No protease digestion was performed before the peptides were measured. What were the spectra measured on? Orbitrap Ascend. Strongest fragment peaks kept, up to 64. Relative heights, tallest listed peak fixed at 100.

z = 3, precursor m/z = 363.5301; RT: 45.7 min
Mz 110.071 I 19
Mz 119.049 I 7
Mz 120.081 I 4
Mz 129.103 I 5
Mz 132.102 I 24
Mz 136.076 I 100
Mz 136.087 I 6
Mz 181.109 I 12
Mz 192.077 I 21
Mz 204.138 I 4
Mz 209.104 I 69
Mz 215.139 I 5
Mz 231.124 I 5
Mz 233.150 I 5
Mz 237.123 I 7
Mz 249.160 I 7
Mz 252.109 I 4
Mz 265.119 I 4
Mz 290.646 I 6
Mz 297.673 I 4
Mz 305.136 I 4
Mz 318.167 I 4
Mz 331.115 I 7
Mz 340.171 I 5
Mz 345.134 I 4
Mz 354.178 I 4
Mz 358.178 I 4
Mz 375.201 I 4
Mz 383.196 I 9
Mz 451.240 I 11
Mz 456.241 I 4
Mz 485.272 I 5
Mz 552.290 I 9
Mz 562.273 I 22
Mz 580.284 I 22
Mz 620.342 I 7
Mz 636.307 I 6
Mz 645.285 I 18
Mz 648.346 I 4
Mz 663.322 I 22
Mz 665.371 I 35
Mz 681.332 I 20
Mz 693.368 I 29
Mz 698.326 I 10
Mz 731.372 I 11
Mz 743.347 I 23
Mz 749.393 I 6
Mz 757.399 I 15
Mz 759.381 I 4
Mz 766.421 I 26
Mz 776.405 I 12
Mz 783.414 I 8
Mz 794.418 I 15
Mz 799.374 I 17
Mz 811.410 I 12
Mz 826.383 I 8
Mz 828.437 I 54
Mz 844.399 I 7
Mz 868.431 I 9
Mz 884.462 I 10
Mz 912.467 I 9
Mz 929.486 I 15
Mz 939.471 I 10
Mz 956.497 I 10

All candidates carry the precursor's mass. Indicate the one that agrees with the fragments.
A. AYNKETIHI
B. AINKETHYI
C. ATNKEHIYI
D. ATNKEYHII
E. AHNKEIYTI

It's E: AHNKEIYTI.

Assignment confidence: 99%
Interpreted peaks: y1 = 132.102, y2 = 233.150, b2 = 209.104, b4 = 451.240, b5 = 580.284, b5^2+ = 290.646, b6 = 693.368, y2-H2O = 215.139, b3-H2O = 305.136, b5-H2O = 562.273, b8-H2O = 939.471, a2 = 181.109, a5 = 552.290, a6 = 665.371, internal YT-CO = 237.123, internal HN = 252.109, internal YT = 265.119, internal NKEI = 485.272, imm H = 110.071, imm Y = 136.076